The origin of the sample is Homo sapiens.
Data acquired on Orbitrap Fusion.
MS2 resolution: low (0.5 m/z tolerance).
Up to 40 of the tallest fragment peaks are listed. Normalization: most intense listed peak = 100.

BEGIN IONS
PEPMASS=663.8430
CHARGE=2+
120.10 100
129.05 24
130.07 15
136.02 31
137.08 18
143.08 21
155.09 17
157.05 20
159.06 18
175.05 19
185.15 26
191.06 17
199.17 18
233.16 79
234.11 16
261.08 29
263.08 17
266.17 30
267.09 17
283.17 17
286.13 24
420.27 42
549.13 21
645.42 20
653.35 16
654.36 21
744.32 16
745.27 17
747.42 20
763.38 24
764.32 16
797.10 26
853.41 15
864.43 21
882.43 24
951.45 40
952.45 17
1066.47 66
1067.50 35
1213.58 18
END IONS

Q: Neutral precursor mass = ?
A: (m/z − 1.00728) × 2 = 1325.671 Da.

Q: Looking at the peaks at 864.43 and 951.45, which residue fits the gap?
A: The difference is 87.02, which corresponds to serine (S), residue mass 87.03.

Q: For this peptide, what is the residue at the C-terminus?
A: K = lysine.

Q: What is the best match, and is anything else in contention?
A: LFDSTTLEHQK(+8.01)
Conf.: very high, 99%
Alternatives: none found

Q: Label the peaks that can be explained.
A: 155.09 = y1, 283.17 = y2, 420.27 = y3, 549.13 = y4, 763.38 = y6, 864.43 = y7, 951.45 = y8, 1066.47 = y9, 1213.58 = y10, 261.08 = b2, 266.17 = y2-NH3, 745.27 = y6-H2O, 233.16 = a2, 120.10 = imm F, 952.45 = y8 isotope, 1067.50 = y9 isotope